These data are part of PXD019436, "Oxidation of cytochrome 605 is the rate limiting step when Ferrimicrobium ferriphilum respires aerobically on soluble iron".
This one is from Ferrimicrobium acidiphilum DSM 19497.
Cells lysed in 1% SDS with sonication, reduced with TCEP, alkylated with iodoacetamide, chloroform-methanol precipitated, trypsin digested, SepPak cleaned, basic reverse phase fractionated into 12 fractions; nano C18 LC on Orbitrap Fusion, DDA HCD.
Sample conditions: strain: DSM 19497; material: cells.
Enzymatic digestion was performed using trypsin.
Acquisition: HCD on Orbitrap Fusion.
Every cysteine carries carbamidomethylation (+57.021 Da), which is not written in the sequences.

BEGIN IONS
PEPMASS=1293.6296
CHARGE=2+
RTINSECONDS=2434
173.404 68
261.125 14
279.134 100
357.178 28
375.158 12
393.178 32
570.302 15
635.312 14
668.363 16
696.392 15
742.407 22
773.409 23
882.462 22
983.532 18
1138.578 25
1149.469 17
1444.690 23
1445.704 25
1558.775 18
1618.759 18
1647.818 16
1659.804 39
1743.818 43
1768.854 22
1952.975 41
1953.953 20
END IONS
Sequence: GYLSPYFVTNPDRQEAILENPY
Estimated probability: 0.90
Alternative assignments: none close
Mods: none
Calculated monoisotopic mass: 2585.2438 Da
Precursor mass error: +0.3 ppm
Share of listed intensity explained: 41%
Bond coverage: 6 of 21
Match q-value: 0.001
Protein: Chaperonin GroEL (groEL2, A0A0D8FX83)
Residues: 196-217
Species: Ferrimicrobium acidiphilum
Residues the ladder does not order: G1-V8, P11-I17, L18-E19, P21-Y22
Explained peaks: 261.125 -> y2-H2O, 279.134 -> y2, 357.178 -> internal LEN, 393.178 -> y3, 635.312 -> y5, 1444.690 -> y12, 1445.704 -> y12 13C, 1558.775 -> y13, 1659.804 -> y14